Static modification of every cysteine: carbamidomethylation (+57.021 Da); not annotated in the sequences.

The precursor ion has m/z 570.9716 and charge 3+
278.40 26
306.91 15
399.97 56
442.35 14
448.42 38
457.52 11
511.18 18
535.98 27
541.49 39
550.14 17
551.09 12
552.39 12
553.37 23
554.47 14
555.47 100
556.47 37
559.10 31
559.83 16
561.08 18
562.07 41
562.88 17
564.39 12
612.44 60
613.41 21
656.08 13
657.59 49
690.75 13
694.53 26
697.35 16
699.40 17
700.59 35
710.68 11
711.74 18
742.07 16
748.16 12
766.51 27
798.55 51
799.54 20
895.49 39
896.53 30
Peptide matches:
1. EAMKPNIEWGPALVR 0.90
Modifications: none; Bonds covered: 4 of 14; Observed mass: 1709.893 Da; Order not fixed by the main ion series: E1-M3, K4-E8, P11-R15
Identified fragments: 278.40 y_5++, 306.91 y_6++, 399.97 y_7++, 442.35 b_4-H2O, 448.42 b_8-H2O++, 457.52 b_8++, 541.49 b_9-H2O++, 555.47 y_5, 556.47 y_5 isotope, 612.44 y_6, 613.41 y_6 isotope, 690.75 y_12++, 798.55 y_7, 799.54 y_7 isotope

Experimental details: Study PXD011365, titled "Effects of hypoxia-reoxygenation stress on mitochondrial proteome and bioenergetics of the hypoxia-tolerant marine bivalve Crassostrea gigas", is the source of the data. Organism(s): Magallana gigas. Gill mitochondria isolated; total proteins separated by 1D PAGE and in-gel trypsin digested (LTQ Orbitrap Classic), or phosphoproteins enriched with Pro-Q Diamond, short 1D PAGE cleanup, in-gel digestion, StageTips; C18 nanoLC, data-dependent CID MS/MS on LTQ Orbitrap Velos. Conditions of this sample: material: gill mitochondria; extract: phosphoprotein-enriched mitochondrial proteins. Protease: trypsin. The fragment scans are low resolution (about ±0.5 m/z).